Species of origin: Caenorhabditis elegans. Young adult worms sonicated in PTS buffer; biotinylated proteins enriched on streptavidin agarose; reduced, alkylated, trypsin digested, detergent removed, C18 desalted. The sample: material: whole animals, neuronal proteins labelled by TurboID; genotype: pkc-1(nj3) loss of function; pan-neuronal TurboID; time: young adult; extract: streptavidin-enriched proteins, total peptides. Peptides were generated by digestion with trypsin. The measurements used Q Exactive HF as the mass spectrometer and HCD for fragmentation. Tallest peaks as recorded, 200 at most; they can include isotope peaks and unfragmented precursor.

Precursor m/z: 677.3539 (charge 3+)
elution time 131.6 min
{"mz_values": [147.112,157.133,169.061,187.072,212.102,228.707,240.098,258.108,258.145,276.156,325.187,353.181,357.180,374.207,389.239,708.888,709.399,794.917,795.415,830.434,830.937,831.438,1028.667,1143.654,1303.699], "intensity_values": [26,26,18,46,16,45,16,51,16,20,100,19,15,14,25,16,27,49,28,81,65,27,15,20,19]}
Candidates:
1) EGAIAGDLC[Carbamidomethyl]DLGDKLILEK, probability 99%
Mods: carbamidomethylation on C9
Monoisotopic mass: 2029.0402 Da
Explained intensity: 68%
Bond coverage: 10 of 18
Source protein: Peptidase M24 domain-containing protein (CELE_W08E12.7, Q9N5B3)
Residues: 52-70
Precursor neutral mass: 2029.040 Da
Order taken from the database: E1-G2, G6-D7, D10-I16
Peaks accounted for:
147.112: y1
169.061: b2-H2O
187.072: b2
240.098: b3-H2O
258.108: b3
258.145: y2-H2O
276.156: y2
353.181: b4-H2O
389.239: y3
708.888: y12^2+
794.917: y14^2+
795.415: y14^2+ iso1
830.434: y15^2+
830.937: y15^2+ iso1
831.438: y15^2+ iso2
1143.654: y10
1303.699: y11